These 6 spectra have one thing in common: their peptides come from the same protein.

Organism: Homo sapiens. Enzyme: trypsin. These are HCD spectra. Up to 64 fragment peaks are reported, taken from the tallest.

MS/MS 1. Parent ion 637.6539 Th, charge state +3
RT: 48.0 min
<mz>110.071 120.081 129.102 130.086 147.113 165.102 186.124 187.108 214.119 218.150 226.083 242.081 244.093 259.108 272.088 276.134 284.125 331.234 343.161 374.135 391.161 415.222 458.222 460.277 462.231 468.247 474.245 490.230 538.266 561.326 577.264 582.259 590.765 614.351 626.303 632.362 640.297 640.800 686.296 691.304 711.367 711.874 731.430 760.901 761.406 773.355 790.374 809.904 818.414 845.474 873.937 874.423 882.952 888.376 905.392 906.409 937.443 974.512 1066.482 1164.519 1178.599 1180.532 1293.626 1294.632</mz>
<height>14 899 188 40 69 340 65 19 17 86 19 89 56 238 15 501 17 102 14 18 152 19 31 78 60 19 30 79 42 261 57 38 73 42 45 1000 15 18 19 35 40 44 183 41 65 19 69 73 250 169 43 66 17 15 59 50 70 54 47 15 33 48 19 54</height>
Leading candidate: FQDVKDGFENVATELAK
Reliability: 99%
Fragment matches:
  120.081 imm(F)
  129.102 y1-H2O
  130.086 y1-NH3
  147.113 y1
  186.124 int. NV-CO
  214.119 int. NV
  218.150 y2
  244.093 int. QD
  259.108 b2-NH3
  276.134 b2
  331.234 y3
  343.161 int. QDV
  374.135 b3-NH3
  391.161 b3
  415.222 int. ATEL
  458.222 int. DVKD
  460.277 y4
  462.231 a4
  490.230 b4
  561.326 y5
  582.259 b10-NH3²⁺
  590.765 b10²⁺
  614.351 y6-H2O
  632.362 y6
  640.297 b11²⁺
  640.800 b11²⁺ 13C
  711.367 y13²⁺
  711.874 y13²⁺ 13C
  731.430 y7
  760.901 y14²⁺
  761.406 y14²⁺ 13C
  790.374 b7
  809.904 y15-NH3²⁺
  818.414 y15²⁺
  845.474 y8
  937.443 b8
  974.512 y9
  1066.482 b9
  1178.599 y11
  1180.532 b10
  1293.626 y12

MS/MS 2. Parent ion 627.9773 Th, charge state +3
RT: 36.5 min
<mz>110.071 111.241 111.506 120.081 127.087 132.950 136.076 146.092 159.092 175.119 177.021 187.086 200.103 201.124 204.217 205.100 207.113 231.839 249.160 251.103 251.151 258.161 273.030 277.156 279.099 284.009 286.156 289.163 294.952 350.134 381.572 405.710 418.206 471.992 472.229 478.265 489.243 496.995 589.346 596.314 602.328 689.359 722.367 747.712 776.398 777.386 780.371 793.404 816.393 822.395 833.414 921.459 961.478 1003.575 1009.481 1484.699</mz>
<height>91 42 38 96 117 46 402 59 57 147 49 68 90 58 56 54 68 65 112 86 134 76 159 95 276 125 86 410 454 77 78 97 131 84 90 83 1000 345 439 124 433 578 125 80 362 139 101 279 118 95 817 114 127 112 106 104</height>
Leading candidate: VWGHELAQQGSSLAQ[Deamidated]NR
Reliability: 90%
Lower-ranked matches: VWGHELAQQGSSLAQN[Deamidated]R 5%
Fragment matches (best match):
  110.071 imm(H)
  159.092 imm(W)
  175.119 y1
  200.103 int. AQ
  201.124 int. SL
  258.161 a2
  286.156 b2
  289.163 y2
  418.206 y3
  472.229 y9-H2O²⁺
  489.243 y4
  602.328 y5
  689.359 y6
  722.367 b6
  776.398 y7
  793.404 b7
  816.393 y8-NH3
  833.414 y8
  921.459 b8
  961.478 y9

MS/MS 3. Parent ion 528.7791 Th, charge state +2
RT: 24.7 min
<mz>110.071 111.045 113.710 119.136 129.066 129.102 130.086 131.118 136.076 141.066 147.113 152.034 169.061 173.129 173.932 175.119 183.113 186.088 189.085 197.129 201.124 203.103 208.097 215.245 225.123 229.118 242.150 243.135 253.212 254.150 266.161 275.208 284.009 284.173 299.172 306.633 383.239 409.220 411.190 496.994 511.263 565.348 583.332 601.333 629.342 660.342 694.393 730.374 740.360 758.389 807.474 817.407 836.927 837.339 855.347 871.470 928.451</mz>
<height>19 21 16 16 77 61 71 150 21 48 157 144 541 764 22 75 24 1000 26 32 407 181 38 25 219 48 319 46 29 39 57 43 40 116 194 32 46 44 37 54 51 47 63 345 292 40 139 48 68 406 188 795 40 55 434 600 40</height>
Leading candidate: GQLEVM[Oxidation]VHK
Reliability: 99%
Fragment matches:
  110.071 imm(H)
  129.102 y1-H2O
  130.086 y1-NH3
  147.113 y1
  169.061 b2-NH3
  186.088 b2
  266.161 y2-H2O
  284.173 y2
  299.172 b3
  383.239 y3
  411.190 b4-NH3
  565.348 y5-CH4SO
  629.342 y5
  694.393 y6-CH4SO
  758.389 y6
  807.474 y7-CH4SO
  871.470 y7

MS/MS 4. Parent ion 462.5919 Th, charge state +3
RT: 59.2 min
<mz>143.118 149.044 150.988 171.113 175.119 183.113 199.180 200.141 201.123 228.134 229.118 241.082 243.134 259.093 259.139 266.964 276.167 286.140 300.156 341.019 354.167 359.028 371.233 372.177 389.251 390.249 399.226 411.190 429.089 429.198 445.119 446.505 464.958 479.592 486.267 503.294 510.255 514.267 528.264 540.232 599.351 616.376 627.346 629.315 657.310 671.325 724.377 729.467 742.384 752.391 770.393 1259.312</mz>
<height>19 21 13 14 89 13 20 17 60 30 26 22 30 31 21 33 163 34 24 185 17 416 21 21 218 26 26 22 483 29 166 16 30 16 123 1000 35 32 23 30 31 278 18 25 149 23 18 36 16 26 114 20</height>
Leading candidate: VEGLEELINLTR
Reliability: 99%
Fragment matches:
  143.118 int. GL-CO
  171.113 int. GL
  175.119 y1
  200.141 int. IN-CO
  201.123 a2
  228.134 int. IN
  229.118 b2
  241.082 int. EE-H2O
  243.134 int. LE
  259.093 int. EE
  259.139 y2-NH3
  276.167 y2
  286.140 b3
  300.156 int. EGL
  354.167 int. LEE-H2O
  372.177 int. LEE
  389.251 y3
  399.226 b4
  429.198 int. EGLE
  486.267 y4-NH3
  503.294 y4
  510.255 b5-H2O
  528.264 b5
  599.351 y5-NH3
  616.376 y5
  629.315 a6
  657.310 b6
  729.467 y6
  770.393 b7

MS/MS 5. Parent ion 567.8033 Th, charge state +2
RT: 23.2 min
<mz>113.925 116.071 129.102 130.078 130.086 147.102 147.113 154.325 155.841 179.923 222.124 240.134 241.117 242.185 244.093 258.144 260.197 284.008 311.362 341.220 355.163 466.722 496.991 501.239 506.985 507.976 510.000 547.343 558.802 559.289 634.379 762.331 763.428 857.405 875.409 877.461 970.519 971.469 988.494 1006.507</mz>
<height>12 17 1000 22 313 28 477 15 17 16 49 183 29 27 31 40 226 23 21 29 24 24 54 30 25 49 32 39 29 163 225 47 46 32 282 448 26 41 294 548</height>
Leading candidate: KENESSSLIK
Reliability: 99%
Fragment matches:
  129.102 y1-H2O
  130.086 y1-NH3
  147.113 y1
  240.134 b2-H2O
  241.117 b2-NH3
  242.185 y2-H2O
  244.093 int. EN
  258.144 b2
  260.197 y2
  355.163 b3-NH3
  501.239 b4
  547.343 y5
  558.802 precursor-H2O²⁺
  559.289 precursor-NH3²⁺
  634.379 y6
  762.331 b7
  763.428 y7
  857.405 b8-H2O
  875.409 b8
  877.461 y8
  971.469 b9-NH3
  988.494 b9
  1006.507 y9

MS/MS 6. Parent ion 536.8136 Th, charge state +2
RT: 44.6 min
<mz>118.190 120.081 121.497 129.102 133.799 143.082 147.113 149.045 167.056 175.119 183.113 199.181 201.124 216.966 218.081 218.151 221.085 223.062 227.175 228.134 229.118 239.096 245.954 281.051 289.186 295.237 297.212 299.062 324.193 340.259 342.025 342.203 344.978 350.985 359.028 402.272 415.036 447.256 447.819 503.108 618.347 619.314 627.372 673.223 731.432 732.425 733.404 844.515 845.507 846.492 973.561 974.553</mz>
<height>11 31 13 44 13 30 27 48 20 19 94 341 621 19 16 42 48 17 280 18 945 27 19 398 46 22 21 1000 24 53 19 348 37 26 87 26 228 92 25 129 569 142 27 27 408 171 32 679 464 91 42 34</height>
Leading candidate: VQ[Deamidated]LISELAAK
Reliability: 99%
Fragment matches:
  129.102 y1-H2O
  143.082 int. AA
  147.113 y1
  199.181 int. LI-CO
  201.124 a2
  218.151 y2
  227.175 int. LI
  229.118 b2
  289.186 y3
  324.193 b3-H2O
  342.203 b3
  402.272 y4
  618.347 y6
  731.432 y7
  844.515 y8
  973.561 y9

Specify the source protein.
Leucine-rich repeat and coiled-coil domain-containing protein 1 (LRRCC1, Q9C099).

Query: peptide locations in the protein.
VEGLEELINLTR (102-113), GQLEVMVHK (487-495), FQDVKDGFENVATELAK (654-670), KENESSSLIK (681-690), VQLISELAAK (746-755), VWGHELAQQGSSLAQNR (768-784).

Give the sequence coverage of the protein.
They cover 75 of 1032 residues (7%).